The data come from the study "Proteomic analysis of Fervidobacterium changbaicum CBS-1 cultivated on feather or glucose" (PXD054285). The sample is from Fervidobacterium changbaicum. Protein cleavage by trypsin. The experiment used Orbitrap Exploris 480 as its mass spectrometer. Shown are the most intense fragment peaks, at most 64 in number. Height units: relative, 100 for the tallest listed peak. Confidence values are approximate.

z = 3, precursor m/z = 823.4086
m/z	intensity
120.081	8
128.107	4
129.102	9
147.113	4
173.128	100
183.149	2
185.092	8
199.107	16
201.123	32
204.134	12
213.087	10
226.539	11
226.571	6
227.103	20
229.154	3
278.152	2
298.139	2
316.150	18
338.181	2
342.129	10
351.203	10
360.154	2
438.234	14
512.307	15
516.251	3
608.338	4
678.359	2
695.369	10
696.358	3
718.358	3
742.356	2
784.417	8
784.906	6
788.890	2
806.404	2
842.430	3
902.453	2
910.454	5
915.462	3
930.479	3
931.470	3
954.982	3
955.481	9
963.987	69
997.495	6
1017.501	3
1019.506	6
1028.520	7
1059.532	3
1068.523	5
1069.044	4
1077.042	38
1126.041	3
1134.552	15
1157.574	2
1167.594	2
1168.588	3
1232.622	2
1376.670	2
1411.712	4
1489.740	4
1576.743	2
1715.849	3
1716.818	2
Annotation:
y1: 147.11
y2: 204.13
y3: 351.20
y4: 438.23
y6: 608.34
y7: 695.37
y9: 910.45
y10: 997.50
y12: 1167.59
y14: 1411.71
y15++: 784.42
y17++: 915.46
y18++: 963.99
y19++: 1028.52
y20++: 1077.04
y20+++: 718.36
y21++: 1134.55
b2: 201.12
b3: 316.15
y1-H2O: 129.10
y8-NH3: 806.40
y18-H2O++: 954.98
y18-NH3++: 955.48
y19-H2O++: 1019.51
y20-NH3++: 1068.52
y21-NH3++: 1126.04
b3-H2O: 298.14
a2: 173.13
internal-DP-CO: 185.09
internal-PE-CO: 199.11
internal-DP: 213.09
internal-PE: 227.10
internal-DPE: 342.13
internal-PFD: 360.15
immonium F: 120.08
y12 iso1: 1168.59
Proposed peptides:
1) TVDPEPFDRPFGLSSQSGLSFGK: 99%
Mods: none | Monoisotopic mass: 2467.2020 Da | Precursor mass error: +0.8 ppm | Bonds covered: 16 of 22 | Protein match: 4Fe-4S dicluster domain-containing protein (CBS1_01710, A0ABX5QQC3) | Protein positions: 389-411 | Protein's organism: Fervidobacterium changbaicum | Neutral mass: 2467.204 Da | Stretches of unproven order: T1-V2, F7-D8, P10-F11, G12-L13, S15-Q16, G18-L19